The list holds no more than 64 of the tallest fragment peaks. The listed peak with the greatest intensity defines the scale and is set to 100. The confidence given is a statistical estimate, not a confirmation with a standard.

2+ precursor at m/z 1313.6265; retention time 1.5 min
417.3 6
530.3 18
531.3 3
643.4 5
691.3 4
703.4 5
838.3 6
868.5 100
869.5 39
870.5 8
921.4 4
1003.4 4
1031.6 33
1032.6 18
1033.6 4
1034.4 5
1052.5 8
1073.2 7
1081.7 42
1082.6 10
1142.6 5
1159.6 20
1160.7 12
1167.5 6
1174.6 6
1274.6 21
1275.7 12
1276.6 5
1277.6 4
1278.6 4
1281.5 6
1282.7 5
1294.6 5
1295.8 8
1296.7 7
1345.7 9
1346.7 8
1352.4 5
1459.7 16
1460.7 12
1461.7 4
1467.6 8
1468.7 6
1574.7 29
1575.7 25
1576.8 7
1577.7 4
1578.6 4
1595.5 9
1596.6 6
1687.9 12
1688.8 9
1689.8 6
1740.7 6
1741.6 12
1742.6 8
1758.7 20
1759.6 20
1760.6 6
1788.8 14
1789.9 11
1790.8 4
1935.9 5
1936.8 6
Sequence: FMGEPEFTIDNADQYPQILLER
Chance of being right: 99%
Could also be: none close
Chemical formula: C118H176N28O38S; Theoretical neutral mass: 2625.2421 Da; Precursor mass error: -1.4 ppm; Matched intensity: 85%; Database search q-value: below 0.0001; Neutral mass: 2625.238 Da
Fragment annotation: 868.5 [y7], 1081.7 [y18++], 869.5 [y7 isotope], 1031.6 [y8], 1574.7 [y13], 1575.7 [y13 isotope], 1274.6 [y10], 1759.6 [b15 isotope], 1758.7 [b15], 1159.6 [y9], 1032.6 [y8 isotope], 530.3 [y4], 1459.7 [y12], 1788.8 [y15], 1741.6 [b15-NH3], 1460.7 [y12 isotope], 1275.7 [y10 isotope], 1687.9 [y14], 1160.7 [y9 isotope], 1789.9 [y15 isotope], 1688.8 [y14 isotope], 1595.5 [b14], 1345.7 [y11], 1467.6 [b13], 1742.6 [b15-NH3 isotope], 1346.7 [y11 isotope], 1052.5 [b9], 417.3 [y3], 1740.7 [b15-H2O], 1281.5 [b11], 1596.6 [b14 isotope], 1468.7 [b13 isotope], 1167.5 [b10], 1174.6 [y20++], 1936.8 [y16 isotope], 838.3 [b7], 1935.9 [y16], 1034.4 [b9-H2O], 1352.4 [b12], 1142.6 [y9-NH3], 643.4 [y5], 691.3 [b6], 921.4 [b8-H2O], 531.3 [y4 isotope]

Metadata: Proteins were digested with trypsin. Acquisition was done on LTQ Orbitrap Velos. Fragment m/z values are accurate only to about 0.5.